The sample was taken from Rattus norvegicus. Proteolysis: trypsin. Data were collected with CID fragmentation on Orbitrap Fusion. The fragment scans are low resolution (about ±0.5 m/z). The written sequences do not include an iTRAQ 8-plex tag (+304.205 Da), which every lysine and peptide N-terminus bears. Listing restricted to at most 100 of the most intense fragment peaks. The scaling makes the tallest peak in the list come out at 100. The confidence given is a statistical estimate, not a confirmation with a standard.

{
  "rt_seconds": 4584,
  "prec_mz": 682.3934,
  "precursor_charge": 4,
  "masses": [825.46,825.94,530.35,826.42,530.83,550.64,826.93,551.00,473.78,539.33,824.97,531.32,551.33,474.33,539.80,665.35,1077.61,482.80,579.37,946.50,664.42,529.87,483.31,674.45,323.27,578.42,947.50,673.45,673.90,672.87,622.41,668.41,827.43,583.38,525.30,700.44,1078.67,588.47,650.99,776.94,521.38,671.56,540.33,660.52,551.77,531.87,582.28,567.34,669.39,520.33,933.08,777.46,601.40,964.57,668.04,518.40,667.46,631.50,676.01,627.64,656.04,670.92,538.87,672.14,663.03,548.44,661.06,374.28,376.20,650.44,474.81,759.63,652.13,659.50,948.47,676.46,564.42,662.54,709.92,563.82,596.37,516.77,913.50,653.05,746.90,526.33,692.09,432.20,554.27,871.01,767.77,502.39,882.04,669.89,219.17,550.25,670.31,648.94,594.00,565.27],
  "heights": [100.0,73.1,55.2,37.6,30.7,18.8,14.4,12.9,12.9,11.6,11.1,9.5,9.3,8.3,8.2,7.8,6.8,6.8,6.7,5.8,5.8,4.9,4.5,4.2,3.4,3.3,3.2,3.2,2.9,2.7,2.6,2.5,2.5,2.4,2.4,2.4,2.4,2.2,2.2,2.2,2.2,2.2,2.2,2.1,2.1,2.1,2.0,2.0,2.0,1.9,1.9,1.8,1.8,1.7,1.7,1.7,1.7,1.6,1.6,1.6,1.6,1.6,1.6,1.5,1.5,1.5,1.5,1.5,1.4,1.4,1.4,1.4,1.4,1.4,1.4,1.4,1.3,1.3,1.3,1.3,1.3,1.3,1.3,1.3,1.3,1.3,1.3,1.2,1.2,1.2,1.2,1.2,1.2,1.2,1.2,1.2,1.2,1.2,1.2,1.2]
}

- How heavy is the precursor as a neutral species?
  2725.544 Da = 4 × (m/z − 1.00728).

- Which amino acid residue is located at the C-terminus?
  Lysine (K).

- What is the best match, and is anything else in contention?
  APQVYTIPPPKEQM(+15.99)AK (firm)

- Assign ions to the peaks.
  776.94  y_8 2+
825.46  y_9 2+
550.64  y_9 3+
700.44  b_4
1077.61  b_7
539.33  b_7 2+
583.38  b_3-H2O
946.50  b_6-H2O
1078.67  b_7 iso1

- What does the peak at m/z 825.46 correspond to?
  At m/z 825.46: y_9 2+, corresponding to the last 9 residues (PPPKEQMAK), charge 2+.

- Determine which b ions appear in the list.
  b4 and b7.

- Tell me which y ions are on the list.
  y8 and y9.